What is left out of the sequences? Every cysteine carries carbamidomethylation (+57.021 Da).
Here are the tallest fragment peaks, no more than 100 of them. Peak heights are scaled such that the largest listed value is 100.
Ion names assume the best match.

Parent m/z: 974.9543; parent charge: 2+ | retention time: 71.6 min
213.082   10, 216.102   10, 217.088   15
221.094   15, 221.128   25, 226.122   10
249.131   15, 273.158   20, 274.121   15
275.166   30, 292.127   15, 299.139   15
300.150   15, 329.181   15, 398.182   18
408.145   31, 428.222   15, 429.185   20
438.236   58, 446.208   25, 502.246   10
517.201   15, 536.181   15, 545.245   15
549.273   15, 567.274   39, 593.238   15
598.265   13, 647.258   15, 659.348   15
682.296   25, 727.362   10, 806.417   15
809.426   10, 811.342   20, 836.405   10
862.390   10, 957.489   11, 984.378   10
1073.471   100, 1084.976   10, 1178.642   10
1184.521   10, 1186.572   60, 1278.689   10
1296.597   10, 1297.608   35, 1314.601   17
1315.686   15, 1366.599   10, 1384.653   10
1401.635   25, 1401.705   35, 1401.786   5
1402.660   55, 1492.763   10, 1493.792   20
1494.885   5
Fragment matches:
  275.166 y3
  292.127 YGA internal
  300.150 b3
  329.181 SQL internal
  438.236 y4
  549.273 y5-H2O
  567.274 y5
  682.296 y6
  811.342 y7
  957.489 b9-H2O
  1073.471 y9
  1186.572 y10
  1296.597 y11-H2O
  1297.608 y11-NH3
  1314.601 y11
  1384.653 y12-NH3
  1401.635 y12
Proposed peptides:
1) GLETFSQLVYEDEYGAK | 90%
Modified residues: none
Monoisotopic mass: 1947.9102 Da
Intensity explained: 44%
Cleavages seen: 10 of 16
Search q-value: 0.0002
Precursor neutral mass: 1947.894 Da

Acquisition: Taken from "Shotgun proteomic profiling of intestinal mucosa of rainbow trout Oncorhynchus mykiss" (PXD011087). The material is from Oncorhynchus mykiss. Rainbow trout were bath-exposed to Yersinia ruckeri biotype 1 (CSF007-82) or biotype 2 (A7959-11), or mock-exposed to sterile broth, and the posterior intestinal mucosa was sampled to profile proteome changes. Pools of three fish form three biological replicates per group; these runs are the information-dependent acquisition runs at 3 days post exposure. Conditions of this sample: material: posterior intestinal mucosa; treatment: mock exposure (sterile tryptic soya broth); time: 3 days post exposure; extract: FASP tryptic digest. Peptides were generated by digestion with trypsin. Spectra were acquired on TripleTOF 5600.